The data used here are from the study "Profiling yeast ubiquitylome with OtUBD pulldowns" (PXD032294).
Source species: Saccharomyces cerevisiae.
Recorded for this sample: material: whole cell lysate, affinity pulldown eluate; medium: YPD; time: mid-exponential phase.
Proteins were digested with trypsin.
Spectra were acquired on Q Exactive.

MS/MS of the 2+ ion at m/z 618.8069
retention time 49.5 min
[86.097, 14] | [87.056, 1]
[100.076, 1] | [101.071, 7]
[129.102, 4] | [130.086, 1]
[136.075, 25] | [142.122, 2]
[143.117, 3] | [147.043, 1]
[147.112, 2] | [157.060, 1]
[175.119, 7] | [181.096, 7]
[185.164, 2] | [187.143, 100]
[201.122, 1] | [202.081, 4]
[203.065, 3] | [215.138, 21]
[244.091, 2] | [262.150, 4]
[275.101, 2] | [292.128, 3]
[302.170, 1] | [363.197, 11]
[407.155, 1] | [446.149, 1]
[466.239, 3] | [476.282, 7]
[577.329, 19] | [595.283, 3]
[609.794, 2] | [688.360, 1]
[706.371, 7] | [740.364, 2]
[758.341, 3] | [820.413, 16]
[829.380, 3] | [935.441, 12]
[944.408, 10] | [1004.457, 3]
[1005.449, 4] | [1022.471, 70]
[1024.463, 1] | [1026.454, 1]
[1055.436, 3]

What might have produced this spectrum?
  TLSDNETITSR (confidence 99%)

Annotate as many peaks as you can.
86.097 = imm(L/I); 87.056 = imm(N); 175.119 = y1; 187.143 = a2; 201.122 = internal LS; 203.065 = internal SD; 215.138 = b2; 244.091 = internal NE; 262.150 = y2; 302.170 = b3; 363.197 = y3; 446.149 = internal SDNE; 476.282 = y4; 577.329 = y5; 609.794 = prec-18^2+; 688.360 = y6-18; 706.371 = y6; 820.413 = y7; 935.441 = y8; 1004.457 = y9-18; 1005.449 = y9-17; 1022.471 = y9

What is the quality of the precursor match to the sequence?
The calculated value is m/z 618.8070, and the resulting error is -0.1 ppm.